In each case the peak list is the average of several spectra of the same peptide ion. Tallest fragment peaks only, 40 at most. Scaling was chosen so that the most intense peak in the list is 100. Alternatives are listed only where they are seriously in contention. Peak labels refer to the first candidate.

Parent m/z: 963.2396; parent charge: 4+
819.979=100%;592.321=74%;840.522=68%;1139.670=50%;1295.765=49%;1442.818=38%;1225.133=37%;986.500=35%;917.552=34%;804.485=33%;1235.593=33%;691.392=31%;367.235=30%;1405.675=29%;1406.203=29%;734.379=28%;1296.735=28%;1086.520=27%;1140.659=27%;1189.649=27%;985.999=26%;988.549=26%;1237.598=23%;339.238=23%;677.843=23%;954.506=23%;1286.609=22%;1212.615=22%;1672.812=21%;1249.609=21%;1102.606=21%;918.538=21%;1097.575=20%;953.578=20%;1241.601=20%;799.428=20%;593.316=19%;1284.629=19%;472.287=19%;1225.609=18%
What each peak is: y23(2+) at 1284.63, y30(3+) at 1086.52, b4 at 367.24, b27(2+) at 1406.20, b7-NH3 at 691.39, a4 at 339.24
Suggested sequence: GPVLILN(deam)DAFGALSC(cam)ALAEHKPYSIGDSYISELATR (confidence 0.50); alternatively GPVLILNDAFGALSC(cam)ALAEHKPYSIGDSYISELATR(cit) (confidence 0.10)
Same sequence; the site is what is uncertain.

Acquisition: Organism of origin: Escherichia coli. MS/MS fragmentation: HCD.